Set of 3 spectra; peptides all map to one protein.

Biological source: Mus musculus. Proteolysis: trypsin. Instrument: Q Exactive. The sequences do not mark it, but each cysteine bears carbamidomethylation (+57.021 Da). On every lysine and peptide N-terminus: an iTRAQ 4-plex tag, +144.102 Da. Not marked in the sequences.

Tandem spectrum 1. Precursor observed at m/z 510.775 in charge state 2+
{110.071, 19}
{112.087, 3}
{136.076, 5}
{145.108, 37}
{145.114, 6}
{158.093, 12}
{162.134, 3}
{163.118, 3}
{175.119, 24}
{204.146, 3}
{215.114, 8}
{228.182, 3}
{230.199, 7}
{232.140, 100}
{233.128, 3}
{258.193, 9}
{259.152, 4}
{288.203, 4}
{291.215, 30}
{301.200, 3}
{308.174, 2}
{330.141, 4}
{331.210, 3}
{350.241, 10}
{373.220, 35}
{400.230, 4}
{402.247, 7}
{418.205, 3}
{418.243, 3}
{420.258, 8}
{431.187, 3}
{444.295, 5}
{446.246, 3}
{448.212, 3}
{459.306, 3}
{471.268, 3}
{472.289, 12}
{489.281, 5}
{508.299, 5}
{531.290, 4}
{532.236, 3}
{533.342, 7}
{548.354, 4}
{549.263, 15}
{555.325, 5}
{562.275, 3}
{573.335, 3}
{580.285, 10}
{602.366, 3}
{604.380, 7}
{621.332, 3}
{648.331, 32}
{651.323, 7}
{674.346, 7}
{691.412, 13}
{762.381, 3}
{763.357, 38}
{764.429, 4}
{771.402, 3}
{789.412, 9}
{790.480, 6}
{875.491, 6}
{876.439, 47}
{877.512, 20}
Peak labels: 175.119 is y1 | 232.140 is y2 | 448.212 is y4 | 549.263 is y5 | 648.331 is y6 | 763.357 is y7 | 258.193 is b1 | 373.220 is b2 | 472.289 is b3 | 573.335 is b4 | 789.412 is b6 | 158.093 is y1-NH3 | 215.114 is y2-NH3 | 330.141 is y3-NH3 | 431.187 is y4-NH3 | 532.236 is y5-NH3 | 555.325 is b4-H2O | 771.402 is b6-H2O | 230.199 is a1 | 444.295 is a3 | 112.087 is imm(R-NH3) | 145.108 is cleaved tag
Suggested sequence: IDVTTDGR (0.99)

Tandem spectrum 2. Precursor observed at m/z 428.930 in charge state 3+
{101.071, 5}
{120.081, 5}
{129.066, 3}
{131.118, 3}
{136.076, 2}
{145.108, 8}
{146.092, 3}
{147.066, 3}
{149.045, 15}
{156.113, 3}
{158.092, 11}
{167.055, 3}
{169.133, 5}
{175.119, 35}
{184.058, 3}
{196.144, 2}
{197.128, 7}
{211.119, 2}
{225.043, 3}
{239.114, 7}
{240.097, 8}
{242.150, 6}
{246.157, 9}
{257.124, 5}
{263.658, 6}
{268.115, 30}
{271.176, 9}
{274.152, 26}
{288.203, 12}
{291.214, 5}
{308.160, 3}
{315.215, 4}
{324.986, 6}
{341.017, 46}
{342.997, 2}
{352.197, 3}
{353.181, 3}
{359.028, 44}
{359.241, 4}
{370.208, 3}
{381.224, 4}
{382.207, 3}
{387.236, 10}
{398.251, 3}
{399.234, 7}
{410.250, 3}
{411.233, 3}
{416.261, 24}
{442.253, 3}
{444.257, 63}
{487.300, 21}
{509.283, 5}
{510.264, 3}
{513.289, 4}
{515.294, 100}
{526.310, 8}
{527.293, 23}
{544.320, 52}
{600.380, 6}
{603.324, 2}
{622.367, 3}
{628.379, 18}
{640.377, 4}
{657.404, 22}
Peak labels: 175.119 is y1 | 288.203 is y2 | 416.261 is y3 | 544.320 is y4 | 657.404 is y5 | 274.152 is b1 | 387.236 is b2 | 444.257 is b3 | 515.294 is b4 | 628.379 is b5 | 158.092 is y1-NH3 | 271.176 is y2-NH3 | 398.251 is y3-H2O | 399.234 is y3-NH3 | 526.310 is y4-H2O | 527.293 is y4-NH3 | 640.377 is y5-NH3 | 246.157 is a1 | 359.241 is a2 | 487.300 is a4 | 600.380 is a5 | 129.066 is int(GA) | 242.150 is int(LQ) | 257.124 is int(QQ) | 370.208 is int(LQQ) | 101.071 is imm(Q) | 145.108 is cleaved tag
Suggested sequence: EIGALLQQLR (0.99)

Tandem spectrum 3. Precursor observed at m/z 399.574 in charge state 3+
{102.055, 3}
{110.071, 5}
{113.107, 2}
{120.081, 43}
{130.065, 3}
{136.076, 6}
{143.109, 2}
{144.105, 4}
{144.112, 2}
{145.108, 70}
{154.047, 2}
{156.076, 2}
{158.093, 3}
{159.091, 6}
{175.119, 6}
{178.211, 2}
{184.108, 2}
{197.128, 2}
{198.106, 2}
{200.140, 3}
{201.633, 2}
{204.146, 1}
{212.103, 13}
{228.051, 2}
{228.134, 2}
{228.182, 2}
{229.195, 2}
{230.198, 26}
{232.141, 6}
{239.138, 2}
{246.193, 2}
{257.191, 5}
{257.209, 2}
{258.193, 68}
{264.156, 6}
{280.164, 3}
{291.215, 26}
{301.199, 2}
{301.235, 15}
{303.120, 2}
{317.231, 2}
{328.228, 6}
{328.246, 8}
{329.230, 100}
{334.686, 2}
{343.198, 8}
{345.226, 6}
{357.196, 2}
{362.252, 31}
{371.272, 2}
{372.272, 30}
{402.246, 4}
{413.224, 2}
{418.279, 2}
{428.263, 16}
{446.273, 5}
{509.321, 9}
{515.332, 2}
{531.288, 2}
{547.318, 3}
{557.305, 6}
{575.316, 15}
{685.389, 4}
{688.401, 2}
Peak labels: 291.215 is y1 | 362.252 is y2 | 509.321 is y3 | 232.141 is b1 | 345.226 is b2 | 446.273 is b3 | 575.316 is b4 | 688.401 is b5 | 428.263 is b3-H2O | 557.305 is b4-H2O | 204.146 is a1 | 317.231 is a2 | 418.279 is a3 | 547.318 is a4 | 102.055 is imm(E) | 120.081 is imm(F) | 145.108 is cleaved tag
Suggested sequence: SLTELFAK (0.99)

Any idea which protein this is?
CCA tRNA nucleotidyltransferase 1, mitochondrial (Trnt1, Q8K1J6).

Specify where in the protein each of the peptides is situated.
SLTELFAK (47-54), IDVTTDGR (127-134), EIGALLQQLR (403-412).

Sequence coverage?
In residues: 26 of 434, or 6%.